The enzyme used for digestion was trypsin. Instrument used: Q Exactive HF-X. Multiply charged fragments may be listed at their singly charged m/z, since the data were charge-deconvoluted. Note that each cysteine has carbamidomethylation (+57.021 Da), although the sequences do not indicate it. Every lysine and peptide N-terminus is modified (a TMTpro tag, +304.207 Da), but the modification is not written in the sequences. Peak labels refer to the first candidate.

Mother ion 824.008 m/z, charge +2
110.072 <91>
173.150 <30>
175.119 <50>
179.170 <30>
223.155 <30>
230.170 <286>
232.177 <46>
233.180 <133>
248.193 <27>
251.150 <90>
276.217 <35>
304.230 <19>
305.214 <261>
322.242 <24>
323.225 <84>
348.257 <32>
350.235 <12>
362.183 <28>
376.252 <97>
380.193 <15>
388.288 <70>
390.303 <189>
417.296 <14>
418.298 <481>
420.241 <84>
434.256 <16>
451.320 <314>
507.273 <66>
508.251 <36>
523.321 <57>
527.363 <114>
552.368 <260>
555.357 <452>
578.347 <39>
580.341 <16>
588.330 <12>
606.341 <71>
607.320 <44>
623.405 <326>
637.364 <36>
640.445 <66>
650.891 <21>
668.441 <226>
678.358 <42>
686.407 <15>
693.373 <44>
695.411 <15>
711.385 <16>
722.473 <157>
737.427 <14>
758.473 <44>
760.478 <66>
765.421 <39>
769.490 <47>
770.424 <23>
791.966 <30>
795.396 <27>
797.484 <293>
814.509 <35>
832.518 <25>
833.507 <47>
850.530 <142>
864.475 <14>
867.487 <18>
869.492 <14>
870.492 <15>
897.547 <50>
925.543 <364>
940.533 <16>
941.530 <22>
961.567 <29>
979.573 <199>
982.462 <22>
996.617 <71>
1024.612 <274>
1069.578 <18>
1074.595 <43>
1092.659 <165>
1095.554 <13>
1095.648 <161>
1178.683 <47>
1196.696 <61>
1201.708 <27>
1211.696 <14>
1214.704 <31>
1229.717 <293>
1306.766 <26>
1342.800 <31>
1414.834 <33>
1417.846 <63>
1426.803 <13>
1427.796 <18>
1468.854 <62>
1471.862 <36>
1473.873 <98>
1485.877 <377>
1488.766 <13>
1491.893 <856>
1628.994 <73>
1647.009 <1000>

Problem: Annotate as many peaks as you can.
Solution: 451.320 -> y1+, 552.368 -> y2+, 623.405 -> y3+, 722.473 -> y4+, 850.530 -> y5+, 979.573 -> y6+, 1092.659 -> y7+, 1229.717 -> y8+, 418.298 -> b1+, 555.357 -> b2+, 668.441 -> b3+, 797.484 -> b4+, 925.543 -> b5+, 1024.612 -> b6+, 1095.648 -> b7+, 1196.696 -> b8+, 832.518 -> y5-H2O+, 833.507 -> y5-NH3+, 961.567 -> y6-H2O+, 1211.696 -> y8-H2O+, 1178.683 -> b8-H2O+, 390.303 -> a1+, 527.363 -> a2+, 640.445 -> a3+, 769.490 -> a4+, 897.547 -> a5+, 996.617 -> a6+, 1647.009 -> parent+, 223.155 -> int HL-CO, 251.150 -> int HL, 362.183 -> int HLE-H2O, 380.193 -> int HLE, 508.251 -> int HLEQ, 110.072 -> Imm-H, 305.214 -> whole tag

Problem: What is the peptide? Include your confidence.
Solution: LHLEQVATK - 99%

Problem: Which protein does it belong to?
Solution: non-specific serine/threonine protein kinase (LOC103055966, A0A9F2RC33), residues 793 to 801.